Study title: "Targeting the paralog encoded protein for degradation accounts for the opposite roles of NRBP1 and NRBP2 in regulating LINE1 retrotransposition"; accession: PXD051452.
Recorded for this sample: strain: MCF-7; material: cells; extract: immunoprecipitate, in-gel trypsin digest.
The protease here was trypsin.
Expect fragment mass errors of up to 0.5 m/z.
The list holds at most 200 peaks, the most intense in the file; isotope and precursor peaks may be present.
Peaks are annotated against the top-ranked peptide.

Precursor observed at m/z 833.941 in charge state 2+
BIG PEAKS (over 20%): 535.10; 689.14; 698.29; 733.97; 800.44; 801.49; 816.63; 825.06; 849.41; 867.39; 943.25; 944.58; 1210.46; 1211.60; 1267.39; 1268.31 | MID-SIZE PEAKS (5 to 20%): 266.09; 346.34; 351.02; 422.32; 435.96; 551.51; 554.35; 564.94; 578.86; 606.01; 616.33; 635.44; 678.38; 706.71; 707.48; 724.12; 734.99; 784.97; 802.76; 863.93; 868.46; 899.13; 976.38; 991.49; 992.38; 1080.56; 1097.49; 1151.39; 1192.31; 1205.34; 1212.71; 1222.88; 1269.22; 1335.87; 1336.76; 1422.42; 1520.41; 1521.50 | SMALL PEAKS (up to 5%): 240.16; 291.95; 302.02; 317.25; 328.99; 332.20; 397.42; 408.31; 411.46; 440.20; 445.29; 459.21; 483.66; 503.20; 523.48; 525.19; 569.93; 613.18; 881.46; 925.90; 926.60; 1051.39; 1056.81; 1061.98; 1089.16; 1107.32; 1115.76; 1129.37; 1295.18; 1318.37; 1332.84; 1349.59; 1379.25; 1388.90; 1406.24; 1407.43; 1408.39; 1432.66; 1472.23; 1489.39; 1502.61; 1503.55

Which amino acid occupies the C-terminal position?
K, lysine.

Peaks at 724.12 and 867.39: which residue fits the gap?
Observed 143.27, residue mass 143.06, matched to glutamate (E) with methylation.

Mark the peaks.
y_8 800.44, y_15^2 733.97, b_9-H2O 849.41, y_12 1210.46, precursor-H2O^2 825.06, y_9 943.25, y_13 1267.39, y_14^2 698.29, b_9 867.39, y_12 iso1 1211.60, y_13 iso1 1268.31, b_8 724.12, y_12^2 606.01, b_16 1520.41, b_9 iso1 868.46, b_13-NH3 1205.34, b_16 iso1 1521.50, y_6 616.33, b_5-NH3 440.20, b_16-NH3 1503.55, y_4 445.29, b_14-NH3 1318.37, b_16-H2O 1502.61, y_3 332.20, b_11 1051.39

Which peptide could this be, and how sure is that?
  VTAQGPGLE(+14.02)PSGNIANK: 90%

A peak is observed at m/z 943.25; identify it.
You are looking at y_9 at m/z 943.25, which corresponds to the last 9 residues (EPSGNIANK), charge 1+.

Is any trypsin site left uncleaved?
No, none.

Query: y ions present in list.
y3, y4, y6, y8, y9, y12, y13, y14 and y15.

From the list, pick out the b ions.
b8, b9, b11 and b16.